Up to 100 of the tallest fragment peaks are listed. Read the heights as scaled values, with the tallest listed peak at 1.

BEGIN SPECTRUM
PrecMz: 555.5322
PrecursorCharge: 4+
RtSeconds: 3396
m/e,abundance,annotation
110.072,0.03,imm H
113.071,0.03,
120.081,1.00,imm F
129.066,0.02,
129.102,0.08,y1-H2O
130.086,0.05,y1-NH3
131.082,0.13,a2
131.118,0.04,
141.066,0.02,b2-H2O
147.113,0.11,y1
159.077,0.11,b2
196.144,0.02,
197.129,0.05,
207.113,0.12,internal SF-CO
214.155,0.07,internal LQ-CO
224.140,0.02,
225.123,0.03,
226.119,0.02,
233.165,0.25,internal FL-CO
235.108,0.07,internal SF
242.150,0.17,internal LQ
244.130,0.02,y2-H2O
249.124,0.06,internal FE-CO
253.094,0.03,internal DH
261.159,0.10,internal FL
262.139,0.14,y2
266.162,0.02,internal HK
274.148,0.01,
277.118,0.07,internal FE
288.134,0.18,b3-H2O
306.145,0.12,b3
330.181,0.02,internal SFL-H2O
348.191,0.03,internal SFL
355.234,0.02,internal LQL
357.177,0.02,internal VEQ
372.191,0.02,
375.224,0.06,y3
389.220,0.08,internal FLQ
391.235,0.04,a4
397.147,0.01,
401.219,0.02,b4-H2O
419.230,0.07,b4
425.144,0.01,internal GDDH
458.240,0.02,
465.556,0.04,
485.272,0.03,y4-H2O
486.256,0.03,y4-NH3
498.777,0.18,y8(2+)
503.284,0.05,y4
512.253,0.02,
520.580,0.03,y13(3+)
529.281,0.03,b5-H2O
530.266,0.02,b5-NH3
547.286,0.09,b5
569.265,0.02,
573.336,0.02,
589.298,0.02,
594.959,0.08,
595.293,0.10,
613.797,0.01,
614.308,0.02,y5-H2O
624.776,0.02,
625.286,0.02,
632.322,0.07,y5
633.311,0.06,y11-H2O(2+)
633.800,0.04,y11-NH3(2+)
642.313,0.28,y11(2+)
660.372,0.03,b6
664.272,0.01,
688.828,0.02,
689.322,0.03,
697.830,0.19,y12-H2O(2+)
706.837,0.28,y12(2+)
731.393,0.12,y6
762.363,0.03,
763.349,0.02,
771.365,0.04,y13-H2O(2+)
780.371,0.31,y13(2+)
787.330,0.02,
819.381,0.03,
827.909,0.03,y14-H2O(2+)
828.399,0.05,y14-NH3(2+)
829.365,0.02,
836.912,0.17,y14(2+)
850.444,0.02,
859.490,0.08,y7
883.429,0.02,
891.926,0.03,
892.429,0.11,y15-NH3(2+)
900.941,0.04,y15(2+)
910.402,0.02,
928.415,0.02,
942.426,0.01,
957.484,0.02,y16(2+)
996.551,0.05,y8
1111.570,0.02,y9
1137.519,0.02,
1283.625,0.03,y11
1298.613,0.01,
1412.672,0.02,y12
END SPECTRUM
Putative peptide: ASFLQLFEGDDHKVEQLDK
Est. probability: 0.99
Modifications: none | Molecular formula: C99H151N25O33 | Calculated mass: 2218.0906 Da | Bond coverage: 16 of 18 | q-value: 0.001 | From protein: Adenylosuccinate lyase (ADSL, P30566) | Precursor neutral mass: 2218.100 Da | Stretches of unproven order: A1-S2, G9-D10

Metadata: Source species: Homo sapiens. Digestion: trypsin. The mass spectrometer used was Q Exactive, with HCD as the fragmentation method.